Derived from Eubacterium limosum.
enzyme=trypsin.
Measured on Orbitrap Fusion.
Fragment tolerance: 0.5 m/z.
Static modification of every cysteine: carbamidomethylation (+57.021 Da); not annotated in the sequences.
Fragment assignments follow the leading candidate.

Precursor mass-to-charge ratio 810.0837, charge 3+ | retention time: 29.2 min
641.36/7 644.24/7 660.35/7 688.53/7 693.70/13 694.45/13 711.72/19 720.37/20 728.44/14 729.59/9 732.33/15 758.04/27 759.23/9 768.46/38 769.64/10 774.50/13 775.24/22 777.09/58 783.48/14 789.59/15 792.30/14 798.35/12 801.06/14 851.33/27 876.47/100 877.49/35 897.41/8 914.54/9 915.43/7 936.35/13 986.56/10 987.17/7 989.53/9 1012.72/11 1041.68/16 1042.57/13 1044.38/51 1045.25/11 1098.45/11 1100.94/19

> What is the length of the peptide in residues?
The peptide has 22 residues.

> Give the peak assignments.
720.37  b13^2+
728.44  b7
729.59  b7 13C
758.04  y14^2+
777.09  b14^2+
851.33  y15^2+
876.47  y8
877.49  y8 13C
897.41  b8-NH3
914.54  b8
936.35  y17^2+
986.56  y18^2+
989.53  y9
1041.68  b19^2+
1044.38  y19^2+
1098.45  b20^2+
1100.94  y20^2+

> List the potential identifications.
NNIDTGIWKPQTAIPSESELSK - 99%

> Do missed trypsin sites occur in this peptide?
Zero.

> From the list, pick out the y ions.
y8, y9, y14, y15, y17, y18, y19 and y20.

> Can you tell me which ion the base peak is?
The peak at m/z 876.47 belongs to y8, i.e. the last 8 residues (PSESELSK), charge 1+.

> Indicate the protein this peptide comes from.
Transcriptional regulator (B2M23_07000, A0AAC9QTA3), residues 22 to 43.